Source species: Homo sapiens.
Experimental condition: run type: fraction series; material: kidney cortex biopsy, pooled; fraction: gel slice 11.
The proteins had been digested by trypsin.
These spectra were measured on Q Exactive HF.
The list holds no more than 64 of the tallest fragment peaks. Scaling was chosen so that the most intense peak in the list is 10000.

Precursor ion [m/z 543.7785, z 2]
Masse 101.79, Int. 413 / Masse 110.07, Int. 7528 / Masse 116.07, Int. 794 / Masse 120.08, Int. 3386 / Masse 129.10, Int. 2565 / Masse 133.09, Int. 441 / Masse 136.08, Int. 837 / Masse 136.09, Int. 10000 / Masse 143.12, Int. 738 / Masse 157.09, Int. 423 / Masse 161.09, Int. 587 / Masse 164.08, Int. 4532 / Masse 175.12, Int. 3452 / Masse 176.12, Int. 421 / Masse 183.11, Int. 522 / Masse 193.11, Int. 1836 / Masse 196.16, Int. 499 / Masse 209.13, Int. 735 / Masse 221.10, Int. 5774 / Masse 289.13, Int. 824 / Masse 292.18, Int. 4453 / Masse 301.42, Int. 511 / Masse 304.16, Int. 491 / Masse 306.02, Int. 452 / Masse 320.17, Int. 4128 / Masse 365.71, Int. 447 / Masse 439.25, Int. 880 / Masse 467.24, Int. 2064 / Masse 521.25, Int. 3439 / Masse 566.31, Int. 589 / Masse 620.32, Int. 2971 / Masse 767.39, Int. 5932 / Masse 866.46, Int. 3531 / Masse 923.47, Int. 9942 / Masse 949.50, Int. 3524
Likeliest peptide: [Delta:H(2)C(2)]-HGVFVGSAMR 90%
Mods: an acetaldehyde adduct on the N-terminus
Calculated monoisotopic mass: 1085.5440 Da
Matched intensity: 84%
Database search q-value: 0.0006
Source protein: Phosphoenolpyruvate carboxykinase [GTP], mitochondrial (PCK2, Q16822)
Location: 470-479
Ions assigned:
175.12 → y(1)
521.25 → y(5)
620.32 → y(6)
767.39 → y(7)
866.46 → y(8)
923.47 → y(9)
164.08 → b(1)
221.10 → b(2)
320.17 → b(3)
467.24 → b(4)
566.31 → b(5)
289.13 → y(2)-NH3
136.09 → a(1)
193.11 → a(2)
292.18 → a(3)
439.25 → a(4)
304.16 → int GVF
110.07 → imm(H)
120.08 → imm(F)